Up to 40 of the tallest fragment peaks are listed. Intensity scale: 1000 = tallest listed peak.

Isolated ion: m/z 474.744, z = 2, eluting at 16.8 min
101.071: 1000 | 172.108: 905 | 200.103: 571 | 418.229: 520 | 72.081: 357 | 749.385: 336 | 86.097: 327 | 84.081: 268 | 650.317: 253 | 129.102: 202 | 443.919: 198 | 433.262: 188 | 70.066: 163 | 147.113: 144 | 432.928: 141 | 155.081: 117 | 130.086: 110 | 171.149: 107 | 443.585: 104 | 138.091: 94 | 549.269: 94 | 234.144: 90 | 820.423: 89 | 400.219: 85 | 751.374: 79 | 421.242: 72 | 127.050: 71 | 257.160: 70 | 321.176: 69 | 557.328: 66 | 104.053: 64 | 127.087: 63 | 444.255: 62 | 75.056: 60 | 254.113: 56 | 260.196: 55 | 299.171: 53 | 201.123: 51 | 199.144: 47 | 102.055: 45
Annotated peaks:
147.113  y1 +K
234.144  y2 +S
321.176  y3 +S
418.229  y4 +P
549.269  y5 +M
650.317  y6 +T
749.385  y7 +V
820.423  y8 +A
200.103  b2 +(cam)-AA
299.171  b3 +V
400.219  b4 +T
129.102  y1-18
130.086  y1-17
101.071  a1
172.108  a2
201.123  int VT
70.066  Imm-P
72.081  Imm-V
84.081  Imm-K-17
104.053  Imm-M
Proposed sequence: (cam)-AAVTMPSSK
Chance of being right: 85%
Alternatives: none
Mods: carbamidomethylation on the N-terminus
Formula: C39H69N11O14S
Theoretical neutral mass: 947.4746 Da
Backbone bonds with an ion: 8 of 8
Stretches of unproven order: none

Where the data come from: Sample conditions: method: data-dependent acquisition. For digestion, trypsin was used. Precursor fragmentation: HCD.